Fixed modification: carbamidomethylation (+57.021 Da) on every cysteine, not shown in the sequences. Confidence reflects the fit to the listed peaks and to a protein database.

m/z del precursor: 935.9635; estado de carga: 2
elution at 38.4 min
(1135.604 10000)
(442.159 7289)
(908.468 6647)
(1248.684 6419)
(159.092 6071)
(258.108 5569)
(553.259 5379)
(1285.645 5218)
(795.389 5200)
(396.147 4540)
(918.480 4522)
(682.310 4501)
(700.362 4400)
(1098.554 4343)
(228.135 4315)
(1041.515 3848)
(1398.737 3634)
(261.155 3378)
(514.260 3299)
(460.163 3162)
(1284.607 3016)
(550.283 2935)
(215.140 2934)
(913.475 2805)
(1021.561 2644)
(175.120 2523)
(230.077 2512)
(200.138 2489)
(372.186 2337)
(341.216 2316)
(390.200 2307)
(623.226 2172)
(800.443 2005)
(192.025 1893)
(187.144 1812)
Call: ETNDYINIILEYENK
Confidence: almost certain
Chemical formula: C83H127N19O30
Calculated monoisotopic mass: 1869.8996 Da
Mass error: +6.9 ppm
Intensity explained: 53%
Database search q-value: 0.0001
Observed mass: 1869.912 Da
Order not fixed by the main ion series: E1-D4, N14-K15
Annotation: 200.14 is int(IN-CO), 228.14 is int(IN), 230.08 is int(ND), 261.16 is y(2), 341.22 is int(INI), 372.19 is y(3)-H2O, 390.20 is y(3), 442.16 is b(4)-H2O, 460.16 is b(4), 553.26 is y(4), 623.23 is b(5), 682.31 is y(5), 795.39 is y(6), 908.47 is y(7), 1021.56 is y(8), 1135.60 is y(9), 1248.68 is y(10)

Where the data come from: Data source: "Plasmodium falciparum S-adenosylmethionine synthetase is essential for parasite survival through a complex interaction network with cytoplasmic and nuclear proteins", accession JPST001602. Experimental condition: organism: Plasmodium falciparum; strain: NF54; extract: streptavidin pull-down of biotinylated proteins; method: nanoLC-MS/MS Orbitrap Exploris 480 DDA positive mode. Enzymatic digestion was performed using trypsin. Fragmentation = HCD.